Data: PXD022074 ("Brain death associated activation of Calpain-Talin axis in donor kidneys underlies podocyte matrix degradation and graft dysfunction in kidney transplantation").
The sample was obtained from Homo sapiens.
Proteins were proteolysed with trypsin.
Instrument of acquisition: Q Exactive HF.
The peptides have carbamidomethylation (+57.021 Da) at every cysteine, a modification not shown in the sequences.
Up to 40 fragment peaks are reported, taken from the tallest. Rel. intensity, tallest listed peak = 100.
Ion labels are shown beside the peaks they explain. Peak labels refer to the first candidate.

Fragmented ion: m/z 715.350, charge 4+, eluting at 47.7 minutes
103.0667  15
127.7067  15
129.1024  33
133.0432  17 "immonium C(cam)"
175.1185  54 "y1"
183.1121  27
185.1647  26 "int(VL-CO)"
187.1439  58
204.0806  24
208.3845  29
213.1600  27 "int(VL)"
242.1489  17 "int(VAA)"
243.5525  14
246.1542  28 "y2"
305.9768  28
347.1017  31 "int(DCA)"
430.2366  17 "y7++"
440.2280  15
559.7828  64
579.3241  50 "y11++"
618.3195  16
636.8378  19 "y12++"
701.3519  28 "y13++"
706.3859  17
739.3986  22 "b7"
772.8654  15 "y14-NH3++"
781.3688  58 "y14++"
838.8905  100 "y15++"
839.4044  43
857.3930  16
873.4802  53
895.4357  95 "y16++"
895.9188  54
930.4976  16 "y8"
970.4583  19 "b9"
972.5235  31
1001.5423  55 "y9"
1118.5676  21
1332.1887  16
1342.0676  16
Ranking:
- IPSLNVDCAVLDCEDGVAANKKNEAR (confident)
Elemental formula: C117H196N36O43S2; Explained intensity: 53%; Bonds covered: 13 of 25; From protein: Citramalyl-CoA lyase, mitochondrial (CLYBL, Q8N0X4); Position in protein: 62-87; Species: Homo sapiens; Measured neutral mass: 2857.371 Da